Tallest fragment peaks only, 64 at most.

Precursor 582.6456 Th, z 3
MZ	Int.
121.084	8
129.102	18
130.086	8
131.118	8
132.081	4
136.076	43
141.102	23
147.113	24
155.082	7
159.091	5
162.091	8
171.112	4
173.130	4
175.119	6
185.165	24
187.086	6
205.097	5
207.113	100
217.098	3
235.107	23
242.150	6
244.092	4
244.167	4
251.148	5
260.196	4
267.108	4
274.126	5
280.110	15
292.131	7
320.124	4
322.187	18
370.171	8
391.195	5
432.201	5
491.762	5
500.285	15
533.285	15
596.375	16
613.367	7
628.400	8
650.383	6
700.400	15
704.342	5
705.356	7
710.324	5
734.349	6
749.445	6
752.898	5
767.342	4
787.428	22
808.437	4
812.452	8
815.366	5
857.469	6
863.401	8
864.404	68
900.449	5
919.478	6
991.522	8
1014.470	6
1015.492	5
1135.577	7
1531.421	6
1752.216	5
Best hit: LQGPHTAYEVYQVLK [99%]
Formula: C81H124N20O23
Calculated monoisotopic mass: 1744.9148 Da
Share of listed intensity explained: 20%
Bond coverage: 8 of 14
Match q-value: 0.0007
Protein: Glycerol-3-phosphate dehydrogenase [NAD(+)] (NEMVEDRAFT_v1g211642, A7SFV6)
Position in protein: 301-315
Species: Nematostella vectensis
Order taken from the database: L1-Q2, G3-H5, T6-A7, Y8-E9, Q12-V13
Annotated peaks: 147.113 = y(1)+; 260.196 = y(2)+; 244.167 = y(4)++; 650.383 = y(5)+; 749.445 = y(6)+; 752.898 = y(13)++; 242.150 = b(2)+; 533.285 = b(5)+; 705.356 = b(7)+; 129.102 = y(1)-H2O+; 130.086 = y(1)-NH3+; 136.076 = imm. Y

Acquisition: The sample was obtained from Nematostella vectensis. Digestion enzyme: trypsin. Acquisition was done on Q Exactive. The software merged each recognised isotope cluster into one peak at charge 1.